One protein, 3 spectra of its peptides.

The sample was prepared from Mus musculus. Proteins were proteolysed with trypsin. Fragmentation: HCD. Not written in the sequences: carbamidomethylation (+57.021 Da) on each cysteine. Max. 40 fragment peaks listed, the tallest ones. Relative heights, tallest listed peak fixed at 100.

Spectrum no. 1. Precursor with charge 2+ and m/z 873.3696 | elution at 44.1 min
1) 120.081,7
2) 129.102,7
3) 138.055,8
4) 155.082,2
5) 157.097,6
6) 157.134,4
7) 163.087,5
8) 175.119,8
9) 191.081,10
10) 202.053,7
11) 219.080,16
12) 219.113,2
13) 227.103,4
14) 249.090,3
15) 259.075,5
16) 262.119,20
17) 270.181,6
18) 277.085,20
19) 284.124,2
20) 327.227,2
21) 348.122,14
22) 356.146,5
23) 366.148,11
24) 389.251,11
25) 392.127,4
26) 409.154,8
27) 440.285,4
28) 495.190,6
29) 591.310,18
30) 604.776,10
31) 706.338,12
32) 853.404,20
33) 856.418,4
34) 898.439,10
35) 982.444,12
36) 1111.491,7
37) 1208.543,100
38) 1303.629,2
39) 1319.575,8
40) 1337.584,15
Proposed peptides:
#1 (carb)-FAM(ox)EPEEFDSDTLR, 85%
#2 anything else, 15%
Ions assigned: 1208.543 [y10]; 277.085 [internal-M(ox)E]; 262.119 [b2]; 853.404 [y7]; 591.310 [y5]; 219.080 [internal-AM(ox)]; 1337.584 [y11]; 348.122 [internal-AM(ox)E]; 982.444 [y8]; 706.338 [y6]; 389.251 [y3]; 191.081 [b1]; 604.776 [y10 2+]; 409.154 [b3]; 1319.575 [y11-H2O]; 175.119 [y1]; 1111.491 [y9]; 120.081 [imm(F)]; 356.146 [internal-EPE]; 259.075 [internal-M(ox)E-H2O]; 163.087 [a1]; 227.103 [internal-EP]; 249.090 [internal-M(ox)E-CO]

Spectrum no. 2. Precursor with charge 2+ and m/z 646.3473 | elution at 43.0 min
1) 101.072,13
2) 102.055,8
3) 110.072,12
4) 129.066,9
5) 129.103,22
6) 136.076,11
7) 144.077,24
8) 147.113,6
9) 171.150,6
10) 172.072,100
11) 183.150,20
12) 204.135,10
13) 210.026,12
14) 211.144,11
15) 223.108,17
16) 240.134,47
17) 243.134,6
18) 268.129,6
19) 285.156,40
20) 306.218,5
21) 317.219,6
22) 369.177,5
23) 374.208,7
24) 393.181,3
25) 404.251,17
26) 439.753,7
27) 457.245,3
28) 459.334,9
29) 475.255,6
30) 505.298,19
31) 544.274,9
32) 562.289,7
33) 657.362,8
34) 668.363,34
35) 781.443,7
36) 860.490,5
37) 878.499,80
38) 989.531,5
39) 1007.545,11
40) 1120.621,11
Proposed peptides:
#1 (carb)-QLEPIYTSLGK, 90%
Ions assigned: 172.072 [b1]; 878.499 [y8]; 285.156 [b2]; 668.363 [y6]; 144.077 [a1]; 129.103 [y1-H2O]; 183.150 [internal-PI-CO]; 505.298 [y5]; 404.251 [y4]; 101.072 [imm(Q)]; 211.144 [internal-PI]; 136.076 [imm(Y)]; 1007.545 [y9]; 1120.621 [y10]; 204.135 [y2]; 102.055 [imm(E)]; 781.443 [y7]; 374.208 [internal-PIY]; 439.753 [y8 2+]; 562.289 [internal-PIYTS]; 268.129 [b2-NH3]; 147.113 [y1]; 317.219 [y3]; 475.255 [internal-PIYT]; 243.134 [internal-LE]; 989.531 [y9-H2O]; 860.490 [y8-H2O]

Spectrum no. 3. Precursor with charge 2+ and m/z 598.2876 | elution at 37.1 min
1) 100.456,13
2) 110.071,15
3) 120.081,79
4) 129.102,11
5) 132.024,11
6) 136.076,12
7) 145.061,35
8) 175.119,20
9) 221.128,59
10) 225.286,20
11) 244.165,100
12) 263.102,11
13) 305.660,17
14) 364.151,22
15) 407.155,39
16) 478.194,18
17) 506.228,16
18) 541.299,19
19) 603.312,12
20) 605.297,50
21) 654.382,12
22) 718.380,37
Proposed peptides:
#1 (carb)-TFDAIVM(ox)DPK, 90%
Ions assigned: 244.165 [y2]; 120.081 [imm(F)]; 605.297 [y5]; 407.155 [b3]; 718.380 [y6]; 145.061 [b1]; 541.299 [y5-CH4SO]; 478.194 [b4]; 506.228 [y4]; 654.382 [y6-CH4SO]; 263.102 [internal-FD]; 129.102 [y1-H2O]

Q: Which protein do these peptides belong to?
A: Protein disulfide-isomerase A4 (Pdia4, P08003).

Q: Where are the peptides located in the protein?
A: FAMEPEEFDSDTLR (479-492), TFDAIVMDPK (527-536), QLEPIYTSLGK (553-563).

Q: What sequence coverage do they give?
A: 5% coverage, from 35 of 638 residues.